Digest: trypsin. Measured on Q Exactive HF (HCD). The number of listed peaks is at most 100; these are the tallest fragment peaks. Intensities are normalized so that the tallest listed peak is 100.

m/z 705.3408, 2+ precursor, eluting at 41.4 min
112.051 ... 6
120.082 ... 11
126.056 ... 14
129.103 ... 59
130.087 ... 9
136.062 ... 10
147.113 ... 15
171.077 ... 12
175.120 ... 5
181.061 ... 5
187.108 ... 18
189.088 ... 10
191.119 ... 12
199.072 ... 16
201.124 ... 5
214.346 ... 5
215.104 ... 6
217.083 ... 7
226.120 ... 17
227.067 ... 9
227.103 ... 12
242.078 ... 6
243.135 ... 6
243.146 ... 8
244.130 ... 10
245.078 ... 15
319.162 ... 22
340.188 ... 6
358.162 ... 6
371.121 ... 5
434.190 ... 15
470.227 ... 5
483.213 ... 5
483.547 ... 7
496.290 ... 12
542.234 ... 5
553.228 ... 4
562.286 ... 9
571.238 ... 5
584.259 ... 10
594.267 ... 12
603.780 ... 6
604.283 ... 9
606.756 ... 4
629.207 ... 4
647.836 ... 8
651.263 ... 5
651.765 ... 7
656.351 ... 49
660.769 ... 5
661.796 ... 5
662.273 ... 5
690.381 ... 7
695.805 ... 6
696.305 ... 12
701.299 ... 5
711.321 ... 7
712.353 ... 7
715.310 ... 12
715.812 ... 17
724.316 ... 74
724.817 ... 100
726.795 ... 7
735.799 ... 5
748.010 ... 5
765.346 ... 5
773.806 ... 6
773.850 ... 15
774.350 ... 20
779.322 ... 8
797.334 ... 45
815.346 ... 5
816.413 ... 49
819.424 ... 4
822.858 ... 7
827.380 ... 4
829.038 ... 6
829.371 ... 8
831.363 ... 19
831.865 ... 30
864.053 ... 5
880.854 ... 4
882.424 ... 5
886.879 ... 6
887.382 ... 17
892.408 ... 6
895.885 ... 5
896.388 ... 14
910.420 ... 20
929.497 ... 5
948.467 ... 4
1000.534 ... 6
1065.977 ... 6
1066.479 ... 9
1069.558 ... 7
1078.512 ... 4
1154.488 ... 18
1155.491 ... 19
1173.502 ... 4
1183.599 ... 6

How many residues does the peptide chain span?
The peptide is 12 residues long.

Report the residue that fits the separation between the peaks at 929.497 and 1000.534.
For a gap of 71.037, the match is alanine (A), with residue mass 71.037.

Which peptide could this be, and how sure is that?
KNS(+79.97)AIPSELNEK (0.99)

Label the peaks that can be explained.
147.11 -> y1, 816.41 -> y7, 929.50 -> y8, 1000.53 -> y9, 243.15 -> b2, 594.27 -> b5, 129.10 -> y1-H2O, 130.09 -> y1-NH3, 1069.56 -> y10-H3PO4, 1183.60 -> y11-H3PO4, 226.12 -> b2-NH3, 496.29 -> b5-H3PO4, 656.35 -> prec-H3PO4++

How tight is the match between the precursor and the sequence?
Calc. m/z 705.3372, error +5.0 ppm.

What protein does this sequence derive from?
Optineurin (OPTN, Q96CV9), residues 340 to 351.